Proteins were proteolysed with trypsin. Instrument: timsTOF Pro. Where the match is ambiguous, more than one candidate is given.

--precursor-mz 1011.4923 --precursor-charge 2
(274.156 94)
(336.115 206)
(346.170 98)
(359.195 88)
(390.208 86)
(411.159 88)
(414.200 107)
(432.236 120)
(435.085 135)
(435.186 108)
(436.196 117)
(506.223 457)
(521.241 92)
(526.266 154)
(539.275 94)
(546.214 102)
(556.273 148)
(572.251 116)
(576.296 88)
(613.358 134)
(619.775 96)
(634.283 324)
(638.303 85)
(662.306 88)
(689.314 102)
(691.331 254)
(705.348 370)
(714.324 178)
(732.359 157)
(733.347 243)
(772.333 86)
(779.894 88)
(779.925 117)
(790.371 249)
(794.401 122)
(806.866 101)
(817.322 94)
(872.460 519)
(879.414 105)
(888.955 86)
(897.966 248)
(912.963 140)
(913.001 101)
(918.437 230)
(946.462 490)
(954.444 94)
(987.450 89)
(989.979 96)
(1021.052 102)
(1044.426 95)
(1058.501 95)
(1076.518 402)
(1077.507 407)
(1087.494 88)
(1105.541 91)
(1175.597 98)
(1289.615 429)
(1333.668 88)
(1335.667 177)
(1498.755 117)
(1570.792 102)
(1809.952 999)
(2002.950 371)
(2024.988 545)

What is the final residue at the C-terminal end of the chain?
R = arginine.

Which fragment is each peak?
390.208 y3 +SQR
576.296 y4 +W
790.371 y6 +VD
918.437 y8 +GA
1076.518 y10 +GT
1175.597 y11 +V
1289.615 y12 +N
794.401 y15 2+ +AQV
336.115 b3 +DGY
435.186 b4 +V
506.223 b5 +A
634.283 b6 +Q
733.347 b7 +V
946.462 b9 +NV
1058.501 y10-H2O
1498.755 y14-H2O
1087.494 b11-NH3

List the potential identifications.
1. DGYVAQVNVGTGAVDWSQR | 0.99

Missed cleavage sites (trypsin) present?
Zero.

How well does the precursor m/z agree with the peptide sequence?
The error is +4.8 ppm, given a calculated m/z of 1011.4874.

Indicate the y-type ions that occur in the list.
y3, y4, y6, y8, y10, y11, y12 and y15.